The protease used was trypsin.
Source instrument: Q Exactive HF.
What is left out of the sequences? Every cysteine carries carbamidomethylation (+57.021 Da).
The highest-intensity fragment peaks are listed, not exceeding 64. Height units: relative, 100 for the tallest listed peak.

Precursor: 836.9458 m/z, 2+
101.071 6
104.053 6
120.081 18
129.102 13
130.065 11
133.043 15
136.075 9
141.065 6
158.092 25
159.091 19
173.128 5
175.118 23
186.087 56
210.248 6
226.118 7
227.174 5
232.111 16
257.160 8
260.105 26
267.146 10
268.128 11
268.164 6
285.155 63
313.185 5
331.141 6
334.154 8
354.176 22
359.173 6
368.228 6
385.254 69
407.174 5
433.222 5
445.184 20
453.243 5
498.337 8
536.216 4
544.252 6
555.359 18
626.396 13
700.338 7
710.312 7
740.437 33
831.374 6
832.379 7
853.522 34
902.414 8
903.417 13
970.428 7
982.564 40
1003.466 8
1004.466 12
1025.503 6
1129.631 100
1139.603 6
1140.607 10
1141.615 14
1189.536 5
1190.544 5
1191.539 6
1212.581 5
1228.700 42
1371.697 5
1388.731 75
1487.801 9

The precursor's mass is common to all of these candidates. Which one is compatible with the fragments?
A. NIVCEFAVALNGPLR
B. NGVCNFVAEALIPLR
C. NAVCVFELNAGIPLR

Answer: C
Count of matched b and y ions: 3 for A, 3 for B and 16 for C.

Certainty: 99%
Labelled peaks:
m/z 175.118: y1+
m/z 385.254: y3+
m/z 498.337: y4+
m/z 555.359: y5+
m/z 626.396: y6+
m/z 740.437: y7+
m/z 853.522: y8+
m/z 982.564: y9+
m/z 1129.631: y10+
m/z 1228.700: y11+
m/z 1388.731: y12+
m/z 1487.801: y13+
m/z 186.087: b2+
m/z 285.155: b3+
m/z 445.184: b4+
m/z 544.252: b5+
m/z 368.228: y3-NH3+
m/z 1371.697: y12-NH3+
m/z 267.146: b3-H2O+
m/z 268.128: b3-NH3+
m/z 158.092: a2+
m/z 257.160: a3+
m/z 232.111: internal-VC-CO
m/z 260.105: internal-VC
m/z 268.164: internal-GIP
m/z 331.141: internal-AVC
m/z 359.173: internal-VCV
m/z 407.174: internal-CVF
m/z 536.216: internal-CVFE
m/z 120.081: imm F
m/z 133.043: imm C(cam)
Probable second peptide in the scan: KIAVGIDNESGMTWTAMNTYFR [z=3] - y5+ 700.338, y6+ 831.374, y7+ 902.414, y8+ 1003.466, y9+ 1189.536